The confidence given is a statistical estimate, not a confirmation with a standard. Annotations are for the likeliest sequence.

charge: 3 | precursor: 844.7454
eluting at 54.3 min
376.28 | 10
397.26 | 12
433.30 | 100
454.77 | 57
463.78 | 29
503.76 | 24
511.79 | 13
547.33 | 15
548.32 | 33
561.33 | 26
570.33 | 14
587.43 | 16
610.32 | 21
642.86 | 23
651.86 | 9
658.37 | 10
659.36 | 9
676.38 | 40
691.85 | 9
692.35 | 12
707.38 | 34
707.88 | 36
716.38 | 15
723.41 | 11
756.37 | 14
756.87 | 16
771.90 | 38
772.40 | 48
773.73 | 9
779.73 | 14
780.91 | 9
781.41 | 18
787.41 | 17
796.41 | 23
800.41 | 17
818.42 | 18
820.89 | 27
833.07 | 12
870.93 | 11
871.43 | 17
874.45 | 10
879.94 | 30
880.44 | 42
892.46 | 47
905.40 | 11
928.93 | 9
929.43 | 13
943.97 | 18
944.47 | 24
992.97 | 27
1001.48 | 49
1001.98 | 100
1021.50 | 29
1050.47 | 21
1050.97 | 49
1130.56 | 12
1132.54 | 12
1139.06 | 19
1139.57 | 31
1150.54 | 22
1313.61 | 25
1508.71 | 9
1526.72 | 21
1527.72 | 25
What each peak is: y1 (376.28), y2 (433.30), y3 (548.32), y4 (676.38), y6 (892.46), y7 (1021.50), y8 (1150.54), y9 (1313.61), y11 (1526.72), b1 (587.43), b4^2 (503.76), b6^2 (610.32), b7^2 (691.85), b8^2 (756.37), b9^2 (820.89), b11^2 (928.93), b13^2 (1050.47), y4-H2O (658.37), y4-NH3 (659.36), y5-H2O (787.41), y8-H2O (1132.54), y11-H2O (1508.71), b3-H3PO4^2 (397.26), b4-H3PO4^2 (454.77), b5-H3PO4^2 (511.79), b6-H3PO4^2 (561.33), b7-H3PO4^2 (642.86), b8-H3PO4^2 (707.38), b9-H3PO4^2 (771.90), b11-H3PO4^2 (879.94), b12-H3PO4^2 (943.97), b13-H3PO4^2 (1001.48), b7^2+i (692.35), b8-H3PO4^2+i (707.88), b8^2+i (756.87), b9-H3PO4^2+i (772.40), b11-H3PO4^2+i (880.44), b11^2+i (929.43), b12-H3PO4^2+i (944.47), b13-H3PO4^2+i (1001.98), b13^2+i (1050.97), y11+i (1527.72)
Suggested sequence: (tmt)-K(tmt)HS(ph)DNVYEESEQDGK(tmt)
Assignment confidence: high, 99%
Competing matches: n/a
Modified residues: a TMT 6/10/11-plex tag on the N-terminus, a TMT 6/10/11-plex tag on K1, phosphorylation on S3 and a TMT 6/10/11-plex tag on K15 | Formula: C96[13C]12H170N24[15N]3O40P | Matched intensity: 77% | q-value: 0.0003 | Source protein: Uncharacterized protein (PF3D7_0212500, O96205) | Precursor neutral mass: 2531.214 Da | Order not shown by the fragments: H2-D4, N5-V6, S10-E11

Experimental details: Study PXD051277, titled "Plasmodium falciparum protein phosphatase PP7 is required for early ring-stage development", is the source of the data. The sample was sourced from Plasmodium falciparum 3D7. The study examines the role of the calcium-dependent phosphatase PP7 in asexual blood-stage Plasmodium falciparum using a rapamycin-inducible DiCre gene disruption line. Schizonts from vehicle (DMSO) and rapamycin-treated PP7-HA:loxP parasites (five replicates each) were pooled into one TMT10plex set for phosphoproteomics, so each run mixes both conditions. Recorded for this sample: strain: 3D7 DiCre PP7-HA:loxP; material: schizonts (saponin-lysed parasite pellet); medium: RPMI 1640 with Albumax II in human erythrocytes; extract: SMOAC phosphopeptide enrichment, basic reversed-phase fractionation; tmt channels: vehicle (DMSO) vs rapamycin-induced PP7 disruption, 5 each; fraction: fraction 4. Peptides were generated by digestion with trypsin. Data were collected with CID fragmentation on Orbitrap Eclipse.